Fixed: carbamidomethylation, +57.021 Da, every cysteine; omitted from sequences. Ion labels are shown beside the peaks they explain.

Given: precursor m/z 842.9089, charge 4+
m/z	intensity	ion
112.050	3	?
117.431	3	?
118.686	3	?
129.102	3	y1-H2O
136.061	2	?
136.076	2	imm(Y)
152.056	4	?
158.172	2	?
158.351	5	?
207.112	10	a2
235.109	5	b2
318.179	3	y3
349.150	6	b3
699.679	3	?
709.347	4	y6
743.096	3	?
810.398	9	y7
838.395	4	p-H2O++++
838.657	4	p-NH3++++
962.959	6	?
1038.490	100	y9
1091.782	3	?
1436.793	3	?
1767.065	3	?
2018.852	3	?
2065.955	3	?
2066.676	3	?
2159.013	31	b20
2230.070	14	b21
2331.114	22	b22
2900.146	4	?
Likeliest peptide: AYNMSNGEKLWQGRLPAGGQATPMTYEVNGK
Match confidence: fairly high, 90%
Runners-up: none in contention
Chemical formula: C146H226N42O46S2; Share of listed intensity explained: 79%; Backbone bonds with an ion: 8 of 30; Taxon: Escherichia coli; Residues whose order the peaks leave open: A1-Y2, M4-Q20, P23-M24, Y26-V28, N29-K31

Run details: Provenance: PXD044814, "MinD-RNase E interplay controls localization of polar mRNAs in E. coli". Derived from Escherichia coli. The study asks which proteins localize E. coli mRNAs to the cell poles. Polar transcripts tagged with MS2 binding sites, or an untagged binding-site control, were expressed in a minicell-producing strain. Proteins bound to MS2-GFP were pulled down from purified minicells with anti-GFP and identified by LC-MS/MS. Sample details: strain: chi1488 (minicell-producing); material: minicells (cell poles); extract: anti-GFP pull-down of MS2-GFP-bound RNA, on-bead tryptic digest. Protein digestion was performed with trypsin. The measurements were made on Q Exactive Plus. Fragment peaks have been charge-reduced to 1+ wherever their charge could be determined.